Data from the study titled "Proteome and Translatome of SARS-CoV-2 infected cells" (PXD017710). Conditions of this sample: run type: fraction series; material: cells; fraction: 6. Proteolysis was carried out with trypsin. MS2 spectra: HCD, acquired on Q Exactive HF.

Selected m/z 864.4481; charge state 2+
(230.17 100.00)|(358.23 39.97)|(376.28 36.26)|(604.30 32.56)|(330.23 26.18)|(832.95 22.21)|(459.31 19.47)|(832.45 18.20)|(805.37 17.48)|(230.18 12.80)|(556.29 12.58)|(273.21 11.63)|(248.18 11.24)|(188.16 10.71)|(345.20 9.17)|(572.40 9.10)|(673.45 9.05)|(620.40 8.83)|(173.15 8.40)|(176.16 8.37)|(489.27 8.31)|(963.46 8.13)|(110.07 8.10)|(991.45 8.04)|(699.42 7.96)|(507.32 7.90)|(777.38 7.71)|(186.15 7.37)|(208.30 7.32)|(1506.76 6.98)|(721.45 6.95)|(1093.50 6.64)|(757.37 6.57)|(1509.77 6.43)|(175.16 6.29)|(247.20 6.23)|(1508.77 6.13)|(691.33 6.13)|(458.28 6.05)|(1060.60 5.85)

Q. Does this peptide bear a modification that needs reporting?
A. Yes, the peptide carries a TMT 6/10/11-plex tag on the N-terminus, oxidation on W6 and a TMT 6/10/11-plex tag on K10.

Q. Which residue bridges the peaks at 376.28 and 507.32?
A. The peaks are 131.04 apart, matching methionine (M) with residue mass 131.04.

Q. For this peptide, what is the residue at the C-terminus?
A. Lysine (K).

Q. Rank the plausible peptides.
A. [TMT6plex]-QMDSNW[Oxidation]TLMK[TMT6plex] - fairly high, 85%; or [TMT6plex]-QMDSNWTLM[Oxidation]K[TMT6plex] - very low, 15%

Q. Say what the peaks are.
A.
m/z 376.28: y1
m/z 507.32: y2
m/z 620.40: y3
m/z 721.45: y4
m/z 358.23: b1
m/z 489.27: b2
m/z 604.30: b3
m/z 691.33: b4
m/z 805.37: b5
m/z 330.23: a1
m/z 777.38: a5
m/z 230.17: whole tag

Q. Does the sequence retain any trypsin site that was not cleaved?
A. None were missed.

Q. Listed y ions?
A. y1, y2, y3 and y4.

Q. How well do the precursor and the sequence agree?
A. Against the calculated m/z of 864.4467, the error is +1.6 ppm.

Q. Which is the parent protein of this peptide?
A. Xaa-Pro aminopeptidase 1 (XPNPEP1, Q9NQW7), residues 85 to 94.